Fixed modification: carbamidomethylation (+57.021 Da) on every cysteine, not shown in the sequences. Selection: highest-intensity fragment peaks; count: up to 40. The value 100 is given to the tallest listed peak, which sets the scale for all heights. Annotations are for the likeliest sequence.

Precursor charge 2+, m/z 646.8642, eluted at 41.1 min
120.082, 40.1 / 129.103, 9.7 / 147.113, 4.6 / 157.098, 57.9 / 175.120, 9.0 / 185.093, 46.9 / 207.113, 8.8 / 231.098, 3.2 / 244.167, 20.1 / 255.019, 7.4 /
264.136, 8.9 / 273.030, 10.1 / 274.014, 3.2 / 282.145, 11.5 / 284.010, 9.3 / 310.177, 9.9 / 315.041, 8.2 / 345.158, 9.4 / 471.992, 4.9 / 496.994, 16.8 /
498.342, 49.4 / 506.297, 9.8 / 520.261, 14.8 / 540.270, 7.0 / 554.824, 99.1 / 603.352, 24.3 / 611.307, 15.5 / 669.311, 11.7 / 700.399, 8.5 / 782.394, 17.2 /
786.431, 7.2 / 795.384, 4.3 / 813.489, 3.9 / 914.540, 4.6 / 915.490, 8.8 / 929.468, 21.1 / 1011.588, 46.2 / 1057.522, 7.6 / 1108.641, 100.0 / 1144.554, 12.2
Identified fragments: a2 = 157.098, y1 = 175.120, b2 = 185.093, b3-H2O = 264.136, b3 = 282.145, y4 = 498.342, y9++ = 506.297, y10++ = 554.824, y11++ = 603.352, int PPTLSD = 611.307, y6 = 700.399, y7 = 813.489, y8 = 914.540, y9 = 1011.588, y10 = 1108.641
Best candidate: SPPPTLSDPILR (99%)
PTMs: none
Theoretical neutral mass: 1291.7136 Da
Intensity explained: 64%
Backbone bonds with an ion: 8 of 11
Observed mass: 1291.714 Da
Residues whose order the peaks leave open: S7-D8, P9-L11

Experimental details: Species sampled: Homo sapiens. Proteolytic enzyme: trypsin. Acquired with HCD fragmentation.